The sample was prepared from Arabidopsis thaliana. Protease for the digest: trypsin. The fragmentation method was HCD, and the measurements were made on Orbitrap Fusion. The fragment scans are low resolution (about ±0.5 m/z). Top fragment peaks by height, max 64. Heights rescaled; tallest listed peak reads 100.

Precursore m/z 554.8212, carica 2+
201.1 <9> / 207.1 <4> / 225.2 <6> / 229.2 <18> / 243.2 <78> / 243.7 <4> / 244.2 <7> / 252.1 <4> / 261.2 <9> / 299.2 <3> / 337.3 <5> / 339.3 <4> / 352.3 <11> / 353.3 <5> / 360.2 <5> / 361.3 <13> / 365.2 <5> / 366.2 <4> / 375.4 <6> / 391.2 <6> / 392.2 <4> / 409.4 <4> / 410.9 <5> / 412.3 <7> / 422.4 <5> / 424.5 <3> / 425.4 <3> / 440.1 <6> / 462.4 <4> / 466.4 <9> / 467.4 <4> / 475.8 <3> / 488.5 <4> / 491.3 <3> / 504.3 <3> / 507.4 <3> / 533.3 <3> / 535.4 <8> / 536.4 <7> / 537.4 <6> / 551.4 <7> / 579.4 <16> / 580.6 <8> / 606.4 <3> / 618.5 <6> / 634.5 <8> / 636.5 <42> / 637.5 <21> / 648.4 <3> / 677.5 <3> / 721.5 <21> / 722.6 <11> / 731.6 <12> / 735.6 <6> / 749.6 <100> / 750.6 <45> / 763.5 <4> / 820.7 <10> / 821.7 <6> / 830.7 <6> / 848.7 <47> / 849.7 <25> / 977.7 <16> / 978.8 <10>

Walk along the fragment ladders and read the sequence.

The precursor sits at m/z 554.8212 with charge 2+, so the neutral mass is 1107.628 Da.

b series, N-terminal residue first, counted from a proton (1.007):
b(n) 352.3: +351.3 = residues not identified by this step
b(n) 409.4: +57.1 = G
b(n) 466.4: +57.0 = G
b(n) 579.4: +113.0 = L/I
b(n) 636.5: +57.1 = G
b(n) 749.6: +113.1 = L/I
b(n) 848.7: +99.1 = V
b(n) 977.7: +129.0 = E
From the final b ion to the full peptide (MH+, water subtracted): 112.9 = L/I

These steps get as far as [gap 351.3]GGLGLVEL, leaving the gaps open. Each L may be isoleucine.

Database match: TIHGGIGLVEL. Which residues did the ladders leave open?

The gap of 351.3 is TIH, calculated 351.191.
Peptide mass: 1107.629 Da (calculated).

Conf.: 0.99
Fragment ions: 261.2 (y2), 352.3 (b3), 360.2 (y3), 391.2 (b4-18), 409.4 (b4), 466.4 (b5), 551.4 (a6), 579.4 (b6), 618.5 (b7-18), 636.5 (b7), 637.5 (b7+i), 721.5 (a8), 731.6 (b8-18), 749.6 (b8), 750.6 (b8+i), 820.7 (a9), 830.7 (b9-18), 848.7 (b9), 849.7 (b9+i), 977.7 (b10), 978.8 (b10+i)